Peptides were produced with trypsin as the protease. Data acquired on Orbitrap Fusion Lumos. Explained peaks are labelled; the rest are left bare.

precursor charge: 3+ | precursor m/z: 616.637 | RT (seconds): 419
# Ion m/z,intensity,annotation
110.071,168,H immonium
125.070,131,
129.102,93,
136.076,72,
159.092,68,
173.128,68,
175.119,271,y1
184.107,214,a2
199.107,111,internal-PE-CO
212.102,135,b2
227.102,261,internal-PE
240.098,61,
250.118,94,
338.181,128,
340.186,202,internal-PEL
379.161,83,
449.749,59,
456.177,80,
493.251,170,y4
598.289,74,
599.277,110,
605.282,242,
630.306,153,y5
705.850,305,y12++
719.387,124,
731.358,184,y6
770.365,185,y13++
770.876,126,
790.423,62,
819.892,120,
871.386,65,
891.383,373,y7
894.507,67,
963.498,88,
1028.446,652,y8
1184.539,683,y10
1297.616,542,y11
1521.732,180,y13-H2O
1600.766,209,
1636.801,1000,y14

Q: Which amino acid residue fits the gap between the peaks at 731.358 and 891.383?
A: It works out to 160.025, which fits cysteine (C) with carbamidomethylation (residue mass 160.031).

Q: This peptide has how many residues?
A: 16 residues.

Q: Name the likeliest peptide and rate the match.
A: NPPELIGVHC[Carbamidomethyl]THGFNR
Assignment confidence: 0.99

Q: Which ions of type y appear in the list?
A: y1, y4, y5, y6, y7, y8, y10, y11, y12, y13 and y14.